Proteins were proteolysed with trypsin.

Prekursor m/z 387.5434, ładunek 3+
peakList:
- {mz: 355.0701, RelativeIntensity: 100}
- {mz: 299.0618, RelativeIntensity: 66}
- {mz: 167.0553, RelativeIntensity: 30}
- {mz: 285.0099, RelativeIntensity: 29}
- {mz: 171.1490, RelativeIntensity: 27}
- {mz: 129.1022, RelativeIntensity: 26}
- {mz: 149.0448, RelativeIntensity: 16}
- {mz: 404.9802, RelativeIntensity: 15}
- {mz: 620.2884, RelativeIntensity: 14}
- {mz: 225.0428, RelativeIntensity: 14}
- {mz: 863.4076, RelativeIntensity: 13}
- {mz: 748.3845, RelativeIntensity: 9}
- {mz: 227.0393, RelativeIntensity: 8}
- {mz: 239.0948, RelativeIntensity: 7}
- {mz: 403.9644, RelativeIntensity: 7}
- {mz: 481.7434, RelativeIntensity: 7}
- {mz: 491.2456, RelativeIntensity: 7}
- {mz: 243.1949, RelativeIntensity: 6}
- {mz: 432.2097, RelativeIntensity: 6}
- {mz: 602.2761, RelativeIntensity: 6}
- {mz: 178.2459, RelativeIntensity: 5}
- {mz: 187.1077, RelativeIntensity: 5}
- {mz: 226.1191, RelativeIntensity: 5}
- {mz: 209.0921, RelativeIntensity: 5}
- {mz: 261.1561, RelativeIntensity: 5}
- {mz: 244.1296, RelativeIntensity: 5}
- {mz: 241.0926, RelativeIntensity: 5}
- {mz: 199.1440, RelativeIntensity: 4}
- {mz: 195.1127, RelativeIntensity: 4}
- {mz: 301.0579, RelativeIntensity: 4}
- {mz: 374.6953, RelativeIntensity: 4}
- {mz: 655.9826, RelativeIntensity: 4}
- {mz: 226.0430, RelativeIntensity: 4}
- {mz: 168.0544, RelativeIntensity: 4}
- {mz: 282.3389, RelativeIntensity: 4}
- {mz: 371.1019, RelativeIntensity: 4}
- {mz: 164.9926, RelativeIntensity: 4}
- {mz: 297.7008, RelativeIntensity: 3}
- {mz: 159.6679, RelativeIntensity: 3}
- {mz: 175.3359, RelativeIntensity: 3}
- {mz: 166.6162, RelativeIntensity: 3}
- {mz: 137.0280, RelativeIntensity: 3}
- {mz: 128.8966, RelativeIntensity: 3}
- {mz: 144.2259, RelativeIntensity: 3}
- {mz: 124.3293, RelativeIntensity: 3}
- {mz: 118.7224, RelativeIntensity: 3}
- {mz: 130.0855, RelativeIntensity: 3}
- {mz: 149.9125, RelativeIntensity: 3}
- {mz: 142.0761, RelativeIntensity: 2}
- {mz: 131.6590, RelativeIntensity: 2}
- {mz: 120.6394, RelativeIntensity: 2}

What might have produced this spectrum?
VVVDKETENK
Reliability: very high

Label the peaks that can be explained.
129.10 = y1-H2O, 130.09 = y1-NH3, 171.15 = a2, 199.14 = b2, 244.13 = y2-NH3, 261.16 = y2, 374.70 = y6 2+, 432.21 = y7 2+, 481.74 = y8 2+, 491.25 = y4, 602.28 = y5-H2O, 620.29 = y5, 748.38 = y6, 863.41 = y7

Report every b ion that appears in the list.
b2.

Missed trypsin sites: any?
Yes, 1: after K5.